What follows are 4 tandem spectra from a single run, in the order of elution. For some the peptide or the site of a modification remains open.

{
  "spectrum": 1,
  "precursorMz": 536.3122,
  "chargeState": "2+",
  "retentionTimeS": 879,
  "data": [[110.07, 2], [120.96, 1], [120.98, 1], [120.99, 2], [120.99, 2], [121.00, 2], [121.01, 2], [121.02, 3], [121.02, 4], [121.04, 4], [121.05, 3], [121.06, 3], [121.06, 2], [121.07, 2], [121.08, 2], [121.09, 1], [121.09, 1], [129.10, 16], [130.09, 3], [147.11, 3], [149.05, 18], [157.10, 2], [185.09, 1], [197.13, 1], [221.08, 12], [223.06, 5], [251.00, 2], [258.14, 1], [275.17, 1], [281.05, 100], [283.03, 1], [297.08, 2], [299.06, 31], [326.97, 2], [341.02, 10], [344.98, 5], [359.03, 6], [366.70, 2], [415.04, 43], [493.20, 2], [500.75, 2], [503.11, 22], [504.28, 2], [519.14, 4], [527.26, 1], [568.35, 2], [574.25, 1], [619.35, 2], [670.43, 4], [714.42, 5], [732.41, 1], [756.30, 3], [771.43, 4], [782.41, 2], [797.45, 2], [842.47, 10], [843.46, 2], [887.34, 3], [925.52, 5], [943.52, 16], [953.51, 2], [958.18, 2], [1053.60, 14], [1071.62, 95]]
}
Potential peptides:
- KTAGPIASAQK (confidence 90%)
Error: +1.3 ppm
Stretches of unproven order: P5-I6, A7-A9
Fragment ions:
- y1, 147.11
- y2, 275.17
- y5, 504.28
- y7, 714.42
- y8, 771.43
- y9, 842.47
- y10, 943.52
- b6, 568.35
- b9, 797.45
- b10, 925.52
- y1-H2O, 129.10
- y1-NH3, 130.09
- y2-NH3, 258.14
- parent, 1071.62

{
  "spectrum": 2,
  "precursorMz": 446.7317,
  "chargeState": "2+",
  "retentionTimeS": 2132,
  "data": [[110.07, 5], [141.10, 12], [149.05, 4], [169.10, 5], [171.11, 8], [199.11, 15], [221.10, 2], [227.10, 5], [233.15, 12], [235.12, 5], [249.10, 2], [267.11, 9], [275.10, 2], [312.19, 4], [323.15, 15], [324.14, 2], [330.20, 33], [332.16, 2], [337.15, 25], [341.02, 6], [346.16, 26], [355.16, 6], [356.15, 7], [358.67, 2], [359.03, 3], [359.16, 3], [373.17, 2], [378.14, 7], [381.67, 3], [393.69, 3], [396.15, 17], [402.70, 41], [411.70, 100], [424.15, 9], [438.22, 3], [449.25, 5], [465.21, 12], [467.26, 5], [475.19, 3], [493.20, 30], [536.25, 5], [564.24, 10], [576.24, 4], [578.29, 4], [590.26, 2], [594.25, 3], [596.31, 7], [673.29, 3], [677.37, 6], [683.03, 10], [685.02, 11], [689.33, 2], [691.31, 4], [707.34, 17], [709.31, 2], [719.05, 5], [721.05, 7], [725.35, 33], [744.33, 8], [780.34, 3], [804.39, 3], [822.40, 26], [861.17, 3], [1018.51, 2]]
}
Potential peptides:
- SQCGSLIGK (confidence 15%)
- AVKEM(ox)NGK (confidence 10%)
- another sequence or form (confidence 75%)
The evidence is split between these peptides.
Fragment ions for the first candidate:
- y7, 677.37
- b6, 576.24
- b7, 689.33
- parent-NH3++, 438.22
Likely co-fragmented peptide: APEEHPTL (2+), giving b2 169.10, y2 233.15, y3 330.20, y4 467.26, b5 564.24, y5 596.31, y6 725.35, y7 822.40

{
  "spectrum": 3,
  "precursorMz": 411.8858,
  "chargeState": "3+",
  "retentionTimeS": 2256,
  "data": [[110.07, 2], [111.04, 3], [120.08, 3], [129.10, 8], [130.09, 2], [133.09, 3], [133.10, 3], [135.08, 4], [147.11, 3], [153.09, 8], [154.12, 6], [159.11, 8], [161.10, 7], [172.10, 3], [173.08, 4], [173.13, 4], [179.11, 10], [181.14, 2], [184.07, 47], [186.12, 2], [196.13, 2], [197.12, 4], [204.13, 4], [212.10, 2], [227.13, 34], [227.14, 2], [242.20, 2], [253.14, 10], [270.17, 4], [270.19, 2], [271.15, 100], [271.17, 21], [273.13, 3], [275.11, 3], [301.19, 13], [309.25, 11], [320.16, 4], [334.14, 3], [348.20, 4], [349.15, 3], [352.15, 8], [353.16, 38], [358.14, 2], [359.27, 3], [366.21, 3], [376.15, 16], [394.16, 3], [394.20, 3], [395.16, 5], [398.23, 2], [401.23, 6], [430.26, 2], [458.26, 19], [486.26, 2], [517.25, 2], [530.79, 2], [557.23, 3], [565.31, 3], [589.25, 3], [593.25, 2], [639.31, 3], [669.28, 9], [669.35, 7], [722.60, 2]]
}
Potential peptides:
- RIMGPNYTPGK (confidence 90%)
Error: +1.6 ppm
Stretches of unproven order: R1-I2, P5-N6, Y7-T8
Fragment ions:
- y1, 147.11
- y2, 204.13
- y3, 301.19
- b2, 270.19
- b3, 401.23
- b4, 458.26
- b6, 669.35
- y1-H2O, 129.10
- y1-NH3, 130.09
- y2-H2O, 186.12
- a2, 242.20
- a4, 430.26

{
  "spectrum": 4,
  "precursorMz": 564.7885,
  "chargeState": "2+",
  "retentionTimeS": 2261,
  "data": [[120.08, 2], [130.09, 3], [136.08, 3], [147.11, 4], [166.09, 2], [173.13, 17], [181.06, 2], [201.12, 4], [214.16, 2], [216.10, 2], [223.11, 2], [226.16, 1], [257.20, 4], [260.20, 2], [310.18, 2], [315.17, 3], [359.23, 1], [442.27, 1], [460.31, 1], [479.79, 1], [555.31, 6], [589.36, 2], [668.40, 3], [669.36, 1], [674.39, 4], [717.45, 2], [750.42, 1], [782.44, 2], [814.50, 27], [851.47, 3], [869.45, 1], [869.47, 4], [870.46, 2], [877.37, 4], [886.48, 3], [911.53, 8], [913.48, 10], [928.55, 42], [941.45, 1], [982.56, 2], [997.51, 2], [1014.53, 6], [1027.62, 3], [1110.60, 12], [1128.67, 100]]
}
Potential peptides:
- SQYQQAIYK (confidence 90%)
Error: +1.2 ppm
Stretches of unproven order: S1-Q2, Q4-I7
Fragment ions:
- y1, 147.11
- y2, 310.18
- y6, 750.42
- y7, 913.48
- b2, 216.10
- y1-NH3, 130.09
- immonium Y, 136.08
Likely co-fragmented peptide: TVNPKESILK (2+), giving b2 201.12, y2 260.20, b3 315.17, y4 460.31, y5 589.36, b6 669.36, y6 717.45, y7 814.50, b8 869.47, y8 928.55, b9 982.56, y9 1027.62

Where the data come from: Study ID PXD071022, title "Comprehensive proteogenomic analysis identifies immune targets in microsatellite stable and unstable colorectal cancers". Material from Homo sapiens was analysed. HLA class I immunopeptidomics of primary colorectal tumours was combined with matched RNA-seq. The aim was to find tumour-associated and aberrantly expressed tumour-specific antigens, and to test whether microsatellite-stable tumours are antigen poor compared with microsatellite-unstable ones. Each tumour gave one immunoprecipitation, injected twice. Recorded for this sample: material: primary tumor tissue (colon); clinical group: colorectal adenocarcinoma; extract: HLA class I peptides (W6/32 immunoprecipitation). The peptides were analyzed without enzymatic digestion. MS instrument: Orbitrap Ascend.